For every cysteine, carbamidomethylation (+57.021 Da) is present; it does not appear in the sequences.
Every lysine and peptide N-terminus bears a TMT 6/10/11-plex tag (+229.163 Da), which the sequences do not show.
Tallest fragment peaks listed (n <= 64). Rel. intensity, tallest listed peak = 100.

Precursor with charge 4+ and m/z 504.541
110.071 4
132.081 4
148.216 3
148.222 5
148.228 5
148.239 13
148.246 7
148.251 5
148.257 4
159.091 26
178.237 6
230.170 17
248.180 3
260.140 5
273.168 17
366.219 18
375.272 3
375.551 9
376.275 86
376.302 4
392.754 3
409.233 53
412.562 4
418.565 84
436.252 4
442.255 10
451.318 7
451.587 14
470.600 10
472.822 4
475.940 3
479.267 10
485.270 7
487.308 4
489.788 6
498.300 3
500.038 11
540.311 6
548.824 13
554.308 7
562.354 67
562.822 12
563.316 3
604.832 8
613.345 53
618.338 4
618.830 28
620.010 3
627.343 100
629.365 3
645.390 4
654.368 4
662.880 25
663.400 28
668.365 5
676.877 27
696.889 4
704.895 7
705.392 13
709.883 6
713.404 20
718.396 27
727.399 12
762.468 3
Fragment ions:
y1	376.275
y2	562.354
y3	663.400
y4	762.468
b4^2	392.754
b6^2	498.300
b7^2	562.822
b7^3	375.551
b8^2	627.343
b8^3	418.565
b9^2	676.877
b9^3	451.587
b10^2	727.399
b10^3	485.270
y2-17^2	273.168
y3-18	645.390
b6-17^2	489.788
b7-17^2	554.308
b8-18^2	618.338
b8-17^2	618.830
b9-17^2	668.365
b10-18^2	718.396
prec-18^4	500.038
imm. W	159.091
whole tag	230.170
Proposed peptide: RELRPNEEVTWK
Match confidence: very strong, 99%
Modified residues: only the fixed ones; Monoisotopic mass: 2014.1366 Da; Matched intensity: 62%; Cleavages seen: 7 of 11; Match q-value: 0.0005; Source protein: NADH dehydrogenase [ubiquinone] 1 beta subcomplex subunit 1 (NDUFB1, A0ABI7XXX3); Residues: 101-112; Protein's organism: Felis catus; Measured neutral mass: 2014.135 Da

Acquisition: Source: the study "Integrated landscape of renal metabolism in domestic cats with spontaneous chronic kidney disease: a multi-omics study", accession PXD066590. Organism: Felis catus. The sample: material: kidney medulla. enzyme=trypsin. Note that the instrument was Orbitrap Fusion Lumos.